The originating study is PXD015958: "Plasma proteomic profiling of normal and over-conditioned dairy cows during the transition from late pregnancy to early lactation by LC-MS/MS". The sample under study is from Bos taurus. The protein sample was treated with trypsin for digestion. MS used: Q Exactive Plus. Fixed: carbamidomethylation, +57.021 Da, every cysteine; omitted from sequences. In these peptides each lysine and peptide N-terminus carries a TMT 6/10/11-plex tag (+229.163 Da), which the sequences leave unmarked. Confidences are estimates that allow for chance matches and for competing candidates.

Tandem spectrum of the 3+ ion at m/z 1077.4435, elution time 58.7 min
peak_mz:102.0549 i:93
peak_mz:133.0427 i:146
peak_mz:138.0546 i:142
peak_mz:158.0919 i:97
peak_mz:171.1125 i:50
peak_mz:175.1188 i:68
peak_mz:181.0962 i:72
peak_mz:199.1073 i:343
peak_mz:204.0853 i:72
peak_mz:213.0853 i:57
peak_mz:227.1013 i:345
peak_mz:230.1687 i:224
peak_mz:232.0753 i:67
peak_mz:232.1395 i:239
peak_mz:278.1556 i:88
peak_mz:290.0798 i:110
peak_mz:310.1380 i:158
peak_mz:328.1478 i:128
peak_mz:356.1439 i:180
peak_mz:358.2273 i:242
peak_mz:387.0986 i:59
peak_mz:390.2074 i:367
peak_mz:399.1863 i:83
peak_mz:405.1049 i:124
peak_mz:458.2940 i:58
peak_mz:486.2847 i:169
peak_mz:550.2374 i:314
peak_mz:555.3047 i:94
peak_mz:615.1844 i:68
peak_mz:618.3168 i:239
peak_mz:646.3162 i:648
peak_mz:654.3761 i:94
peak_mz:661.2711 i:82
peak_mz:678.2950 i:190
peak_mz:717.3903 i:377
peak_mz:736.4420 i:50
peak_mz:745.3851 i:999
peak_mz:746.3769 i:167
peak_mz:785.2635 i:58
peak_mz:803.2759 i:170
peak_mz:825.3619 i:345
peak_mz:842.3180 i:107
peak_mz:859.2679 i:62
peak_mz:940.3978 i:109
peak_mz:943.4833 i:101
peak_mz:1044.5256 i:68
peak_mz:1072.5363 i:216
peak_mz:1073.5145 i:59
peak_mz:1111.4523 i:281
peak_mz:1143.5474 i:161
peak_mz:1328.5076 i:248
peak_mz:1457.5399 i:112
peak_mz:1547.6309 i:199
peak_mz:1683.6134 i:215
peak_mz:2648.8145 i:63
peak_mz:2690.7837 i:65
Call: QQCVPTEACEDPEEGCGNDFQCGTGR (prob. 99%)
PTMs: only the fixed ones | Protein: Complement component C9 (C9, Q3MHN2) | Residues: 84-109 | Precursor neutral mass: 3229.309 Da | Order not fixed by the main ion series: P5-T6, A8-D11, P12-E13, G15-C16, G17-N18, G23-T24
Annotated peaks:
mz,ion
745.3851,b4
646.3162,b3
717.3903,a4
390.2074,y4
227.1013,PE internal
825.3619,y7
199.1073,PT internal
550.2374,y5
1111.4523,y10
1328.5076,y12
358.2273,b1
232.1395,y2
618.3168,a3
230.1687,whole tag
1072.5363,b7
678.2950,y6
356.1439,PEE internal
486.2847,b2
310.1380,PTE-H2O internal
133.0427,imm. C(cam)
328.1478,PTE internal
405.1049,CED internal
1457.5399,y13
290.0798,CE internal
940.3978,y8
842.3180,y15^2
943.4833,b6
158.0919,y1-NH3
102.0549,imm. E
399.1863,PTEA internal
661.2711,y6-NH3
181.0962,PT-H2O internal
175.1188,y1
1044.5256,a7
232.0753,AC internal
458.2940,a2
213.0853,DP internal
171.1125,PT-CO internal